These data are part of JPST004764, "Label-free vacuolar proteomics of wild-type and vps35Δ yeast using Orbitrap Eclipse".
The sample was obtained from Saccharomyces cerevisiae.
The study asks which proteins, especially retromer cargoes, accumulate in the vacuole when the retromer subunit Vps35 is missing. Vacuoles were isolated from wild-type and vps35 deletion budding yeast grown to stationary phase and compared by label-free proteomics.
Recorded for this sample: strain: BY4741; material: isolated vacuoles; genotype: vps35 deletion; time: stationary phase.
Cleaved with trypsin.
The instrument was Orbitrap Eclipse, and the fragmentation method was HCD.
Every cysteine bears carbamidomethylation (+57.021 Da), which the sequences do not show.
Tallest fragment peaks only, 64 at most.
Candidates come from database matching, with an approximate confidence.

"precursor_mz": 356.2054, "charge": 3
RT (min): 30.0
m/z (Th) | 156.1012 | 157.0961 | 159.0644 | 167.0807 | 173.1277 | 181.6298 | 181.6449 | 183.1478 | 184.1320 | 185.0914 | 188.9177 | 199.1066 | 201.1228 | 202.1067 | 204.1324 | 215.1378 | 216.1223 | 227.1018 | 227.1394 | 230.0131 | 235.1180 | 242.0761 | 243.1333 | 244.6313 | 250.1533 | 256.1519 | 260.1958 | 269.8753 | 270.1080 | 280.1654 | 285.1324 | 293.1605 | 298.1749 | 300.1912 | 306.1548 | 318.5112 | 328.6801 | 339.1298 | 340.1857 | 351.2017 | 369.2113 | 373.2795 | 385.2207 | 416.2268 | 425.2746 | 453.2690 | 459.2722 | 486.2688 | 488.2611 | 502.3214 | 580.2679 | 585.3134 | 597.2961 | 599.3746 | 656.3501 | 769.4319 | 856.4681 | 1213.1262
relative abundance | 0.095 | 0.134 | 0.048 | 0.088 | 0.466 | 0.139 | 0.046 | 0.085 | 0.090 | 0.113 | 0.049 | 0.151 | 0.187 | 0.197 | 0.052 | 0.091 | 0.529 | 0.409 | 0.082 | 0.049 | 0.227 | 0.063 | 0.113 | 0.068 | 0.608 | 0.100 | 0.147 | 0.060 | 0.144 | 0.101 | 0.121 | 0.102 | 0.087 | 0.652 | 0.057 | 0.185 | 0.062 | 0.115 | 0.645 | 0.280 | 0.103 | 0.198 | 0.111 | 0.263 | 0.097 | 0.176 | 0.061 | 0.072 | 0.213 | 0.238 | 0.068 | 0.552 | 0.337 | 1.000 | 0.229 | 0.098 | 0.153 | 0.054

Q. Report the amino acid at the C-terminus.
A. Lysine, i.e. K.

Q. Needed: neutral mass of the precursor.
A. 1065.594 Da, where the mass equals 3 times (m/z − 1.00728).

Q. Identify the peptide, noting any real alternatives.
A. IPSLAPHFGK 0.99

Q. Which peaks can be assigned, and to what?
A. y(5) 585.3134, y(3) 351.2017, y(6) 656.3501, y(4) 488.2611, y(9)(3+) 318.5112, y(8) 856.4681, y(7)(2+) 385.2207, y(5)(2+) 293.1605, b(3)-H2O 280.1654, y(7) 769.4319, b(3) 298.1749, a(2) 183.1478, y(4)(2+) 244.6313, y(6)(2+) 328.6801, y(2) 204.1324